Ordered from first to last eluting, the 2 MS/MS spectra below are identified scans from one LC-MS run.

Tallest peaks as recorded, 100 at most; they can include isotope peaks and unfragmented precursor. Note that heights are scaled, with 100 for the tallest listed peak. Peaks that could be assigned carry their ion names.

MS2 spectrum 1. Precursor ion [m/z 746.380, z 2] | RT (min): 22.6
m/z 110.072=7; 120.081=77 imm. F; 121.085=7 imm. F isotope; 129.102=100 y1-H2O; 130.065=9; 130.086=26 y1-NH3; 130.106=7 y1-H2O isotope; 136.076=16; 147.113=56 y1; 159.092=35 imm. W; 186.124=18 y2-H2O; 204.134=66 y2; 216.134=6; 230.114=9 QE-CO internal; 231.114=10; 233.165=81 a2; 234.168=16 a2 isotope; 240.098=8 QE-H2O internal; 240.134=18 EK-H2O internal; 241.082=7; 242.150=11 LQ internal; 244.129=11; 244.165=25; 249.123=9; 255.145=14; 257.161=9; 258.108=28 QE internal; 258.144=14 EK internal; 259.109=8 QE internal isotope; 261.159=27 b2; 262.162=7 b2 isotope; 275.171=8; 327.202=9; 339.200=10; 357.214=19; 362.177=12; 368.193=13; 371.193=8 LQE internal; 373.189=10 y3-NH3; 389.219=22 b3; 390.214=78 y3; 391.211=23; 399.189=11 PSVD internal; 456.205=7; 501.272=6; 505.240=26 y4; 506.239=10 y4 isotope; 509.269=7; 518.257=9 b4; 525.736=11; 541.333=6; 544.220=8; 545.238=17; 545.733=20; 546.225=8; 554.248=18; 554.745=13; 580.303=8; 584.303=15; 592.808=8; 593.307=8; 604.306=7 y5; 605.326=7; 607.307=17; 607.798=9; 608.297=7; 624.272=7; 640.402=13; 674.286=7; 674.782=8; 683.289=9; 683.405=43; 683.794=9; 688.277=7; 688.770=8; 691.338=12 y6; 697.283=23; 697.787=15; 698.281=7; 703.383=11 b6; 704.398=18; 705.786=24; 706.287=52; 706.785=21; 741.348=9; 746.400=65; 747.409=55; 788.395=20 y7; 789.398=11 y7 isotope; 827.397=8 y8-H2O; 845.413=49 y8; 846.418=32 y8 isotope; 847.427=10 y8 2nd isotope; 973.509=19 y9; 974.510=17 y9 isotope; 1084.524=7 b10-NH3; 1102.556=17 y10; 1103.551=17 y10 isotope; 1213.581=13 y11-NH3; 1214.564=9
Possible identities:
- FLQEKGPSVDWGK at M+1 | probable
Modified residues: none | Theoretical neutral mass: 1489.7565 Da | Intensity explained: 56% | Protein: UTP--glucose-1-phosphate uridylyltransferase (UGP2, Q16851) | Observed mass: 1490.745 Da (M+1 peak)

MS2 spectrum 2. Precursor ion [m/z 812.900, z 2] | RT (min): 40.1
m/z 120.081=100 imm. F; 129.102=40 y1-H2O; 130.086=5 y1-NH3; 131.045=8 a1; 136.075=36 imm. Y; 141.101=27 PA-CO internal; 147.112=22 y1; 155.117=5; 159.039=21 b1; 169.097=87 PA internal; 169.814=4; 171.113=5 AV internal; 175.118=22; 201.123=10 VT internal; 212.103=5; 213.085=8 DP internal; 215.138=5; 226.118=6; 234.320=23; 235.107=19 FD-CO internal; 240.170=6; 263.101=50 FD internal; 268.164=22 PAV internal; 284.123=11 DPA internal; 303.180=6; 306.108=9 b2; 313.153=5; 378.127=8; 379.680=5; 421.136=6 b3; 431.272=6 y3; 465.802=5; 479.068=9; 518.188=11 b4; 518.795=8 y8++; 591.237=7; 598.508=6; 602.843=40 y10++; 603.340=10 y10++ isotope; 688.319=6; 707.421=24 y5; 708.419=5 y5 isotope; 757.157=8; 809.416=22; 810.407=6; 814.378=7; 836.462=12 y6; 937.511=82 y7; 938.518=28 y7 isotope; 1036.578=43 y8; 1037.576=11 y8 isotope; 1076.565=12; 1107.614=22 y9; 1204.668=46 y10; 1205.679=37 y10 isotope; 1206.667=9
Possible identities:
- (carb)-DFDPAVTEYIQRK | confident
Modified residues: carbamylation on the N-terminus | Theoretical neutral mass: 1623.7893 Da | Intensity explained: 82% | Protein: Fructose-1,6-bisphosphatase 1 (FBP1, P09467) | Observed mass: 1623.785 Da

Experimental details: In terms of species, the sample is from Homo sapiens. Recorded for this sample: material: lung tissue; clinical group: lung squamous cell carcinoma tumor; method: label-free LC-MS/MS, Q Exactive, basic reversed-phase fractionation; fraction: bRPLC fraction 11. The protease here was trypsin. Ions fragmented via HCD.